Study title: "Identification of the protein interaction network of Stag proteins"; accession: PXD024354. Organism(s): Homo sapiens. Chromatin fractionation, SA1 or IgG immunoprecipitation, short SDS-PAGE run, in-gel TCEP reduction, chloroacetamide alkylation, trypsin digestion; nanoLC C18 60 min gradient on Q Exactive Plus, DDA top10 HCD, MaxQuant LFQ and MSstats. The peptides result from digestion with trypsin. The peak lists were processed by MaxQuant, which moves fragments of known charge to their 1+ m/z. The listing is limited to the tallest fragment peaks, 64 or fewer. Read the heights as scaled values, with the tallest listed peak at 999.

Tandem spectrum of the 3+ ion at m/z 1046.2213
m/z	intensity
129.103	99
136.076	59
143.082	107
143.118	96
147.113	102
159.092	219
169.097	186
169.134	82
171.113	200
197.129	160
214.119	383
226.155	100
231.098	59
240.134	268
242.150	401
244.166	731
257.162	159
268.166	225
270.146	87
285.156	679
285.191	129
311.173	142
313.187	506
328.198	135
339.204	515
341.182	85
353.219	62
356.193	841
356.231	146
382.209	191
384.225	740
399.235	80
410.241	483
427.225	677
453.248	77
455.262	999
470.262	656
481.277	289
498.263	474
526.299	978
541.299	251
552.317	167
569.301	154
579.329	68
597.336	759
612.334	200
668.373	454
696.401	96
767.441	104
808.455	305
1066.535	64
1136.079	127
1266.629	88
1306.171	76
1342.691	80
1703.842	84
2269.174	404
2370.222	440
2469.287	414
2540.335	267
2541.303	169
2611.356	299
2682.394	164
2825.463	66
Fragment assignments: 147.113 = y(1), 244.166 = y(2), 470.262 = y(4), 541.299 = y(5), 612.334 = y(6), 808.455 = y(8), 1703.842 = y(16), 2269.174 = y(23), 2370.222 = y(24), 2469.287 = y(25), 2540.335 = y(26), 2611.356 = y(27), 2682.394 = y(28), 171.113 = b(2), 242.150 = b(3), 313.187 = b(4), 384.225 = b(5), 455.262 = b(6), 526.299 = b(7), 597.336 = b(8), 668.373 = b(9), 767.441 = b(10), 129.103 = y(1)-H2O, 226.155 = y(2)-H2O, 579.329 = b(8)-H2O, 143.118 = a(2), 285.191 = a(4), 356.231 = a(5), 143.082 = internal-AA, 169.097 = internal-PA, 169.134 = internal-PV-CO, 197.129 = internal-PV, 214.119 = internal-AAA, 240.134 = internal-PAA, 268.166 = internal-PVA, 270.146 = internal-TPA, 285.156 = internal-AAAA, 339.204 = internal-PVAA, 341.182 = internal-TPAA, 353.219 = internal-PAAI
Putative IDs:
1. AVAAAAAAAVTPAAIAAATTTLAQEEPVAAPEPK with a sodium ion in place of a proton (+21.982 Da); the site is not settled (prob. 0.90)
Protein match: Serine/arginine repetitive matrix protein 1 (SRRM1, Q8IYB3)
Position in protein: 836-869
Observed mass: 3135.642 Da